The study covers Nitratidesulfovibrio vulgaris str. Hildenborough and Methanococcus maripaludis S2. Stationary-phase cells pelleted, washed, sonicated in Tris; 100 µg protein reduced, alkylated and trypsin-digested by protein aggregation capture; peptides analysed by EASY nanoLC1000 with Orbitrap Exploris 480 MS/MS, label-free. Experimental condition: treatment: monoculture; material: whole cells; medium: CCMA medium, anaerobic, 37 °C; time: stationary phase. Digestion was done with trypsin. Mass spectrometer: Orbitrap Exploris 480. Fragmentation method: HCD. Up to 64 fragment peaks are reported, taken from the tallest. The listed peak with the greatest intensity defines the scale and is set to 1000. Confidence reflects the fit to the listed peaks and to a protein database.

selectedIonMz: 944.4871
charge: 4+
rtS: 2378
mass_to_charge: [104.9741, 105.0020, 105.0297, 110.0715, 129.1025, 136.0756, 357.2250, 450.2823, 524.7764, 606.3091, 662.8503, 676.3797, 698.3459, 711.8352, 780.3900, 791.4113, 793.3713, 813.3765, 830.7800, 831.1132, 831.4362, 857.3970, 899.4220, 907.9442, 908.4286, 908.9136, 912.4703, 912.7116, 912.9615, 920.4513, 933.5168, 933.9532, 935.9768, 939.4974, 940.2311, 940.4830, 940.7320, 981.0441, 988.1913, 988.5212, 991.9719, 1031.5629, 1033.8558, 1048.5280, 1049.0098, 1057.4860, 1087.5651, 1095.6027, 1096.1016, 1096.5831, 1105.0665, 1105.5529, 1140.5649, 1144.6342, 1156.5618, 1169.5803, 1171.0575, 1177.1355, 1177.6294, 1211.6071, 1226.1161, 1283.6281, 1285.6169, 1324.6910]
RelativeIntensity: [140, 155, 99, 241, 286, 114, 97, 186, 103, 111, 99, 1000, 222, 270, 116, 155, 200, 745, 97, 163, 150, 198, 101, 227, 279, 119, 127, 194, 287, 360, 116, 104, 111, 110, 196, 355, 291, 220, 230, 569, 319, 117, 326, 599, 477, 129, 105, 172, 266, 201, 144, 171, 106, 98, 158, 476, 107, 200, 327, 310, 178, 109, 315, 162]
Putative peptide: TVRPEDDPFVEHYQTPAILEILYKEDPEFRK (confident)
Theoretical neutral mass: 3773.8941 Da | Error: +6.7 ppm | Intensity explained: 75% | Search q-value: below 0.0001 | Residues the ladder does not order: T1-R3, P4-D6, P8-F9, P16-A17, P27-E28, F29-K31
Identified fragments:
110.0715	imm. H
129.1025	y1-H2O
136.0756	imm. Y
357.2250	b3
450.2823	y3
524.7764	y8++
606.3091	y9++
662.8503	y10++
676.3797	y5
698.3459	b6
711.8352	b12++
791.4113	y6
793.3713	b13++
813.3765	b7
830.7800	y20+++
831.1132	y20+++ isotope
831.4362	y13-H2O++
857.3970	b14++
899.4220	b15-NH3++
920.4513	y7
940.2311	prec-NH3++++
940.4830	prec-NH3++++ isotope
940.7320	prec-NH3++++ 2nd isotope
981.0441	y16++
988.1913	y24+++
988.5212	y24+++ isotope
991.9719	b17++
1031.5629	y17++
1033.8558	b26+++
1048.5280	y8
1057.4860	b9
1095.6027	y18++
1096.1016	y18++ isotope
1105.0665	b19++
1156.5618	b10
1169.5803	b20++
1177.1355	y19++
1177.6294	y19++ isotope
1211.6071	y9
1226.1161	b21++
1285.6169	b11
1324.6910	y10